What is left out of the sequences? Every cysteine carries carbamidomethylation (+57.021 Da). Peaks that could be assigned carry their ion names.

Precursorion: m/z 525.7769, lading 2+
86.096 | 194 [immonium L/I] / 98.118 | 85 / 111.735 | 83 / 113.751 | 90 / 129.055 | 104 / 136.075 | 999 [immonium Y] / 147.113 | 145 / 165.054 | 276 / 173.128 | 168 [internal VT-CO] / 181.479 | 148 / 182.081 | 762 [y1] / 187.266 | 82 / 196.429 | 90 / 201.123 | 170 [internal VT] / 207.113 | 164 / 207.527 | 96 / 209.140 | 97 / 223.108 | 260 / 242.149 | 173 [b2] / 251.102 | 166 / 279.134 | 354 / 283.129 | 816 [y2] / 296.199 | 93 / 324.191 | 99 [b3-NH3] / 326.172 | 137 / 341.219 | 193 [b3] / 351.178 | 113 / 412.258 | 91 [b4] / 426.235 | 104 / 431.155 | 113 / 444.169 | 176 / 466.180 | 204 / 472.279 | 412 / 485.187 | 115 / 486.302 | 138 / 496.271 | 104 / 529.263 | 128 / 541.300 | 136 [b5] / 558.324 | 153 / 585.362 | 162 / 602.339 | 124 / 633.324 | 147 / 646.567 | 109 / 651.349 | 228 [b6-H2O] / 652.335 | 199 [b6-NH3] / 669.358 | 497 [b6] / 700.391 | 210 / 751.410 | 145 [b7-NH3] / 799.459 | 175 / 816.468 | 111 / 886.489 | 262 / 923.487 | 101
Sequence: QLVAEQVTY
Conf.: very strong, 99%
PTMs: none
Chemical formula: C47H75N11O16
Calculated mass: 1049.5393 Da
Precursor error: -0.1 ppm
Backbone bonds with an ion: 7 of 8
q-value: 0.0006
Organism: Homo sapiens
Neutral mass: 1049.539 Da
Cleavage: one end was not made by the enzyme

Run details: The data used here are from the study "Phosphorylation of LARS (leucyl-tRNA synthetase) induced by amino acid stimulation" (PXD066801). The sample was sourced from Homo sapiens. Sample details: strain: HEK293T; material: cells; genotype: overexpression of FLAG-tagged LARS; extract: anti-FLAG affinity purification, in-gel digest of LARS band. Peptides were produced with trypsin as the protease. Recorded on Orbitrap Eclipse.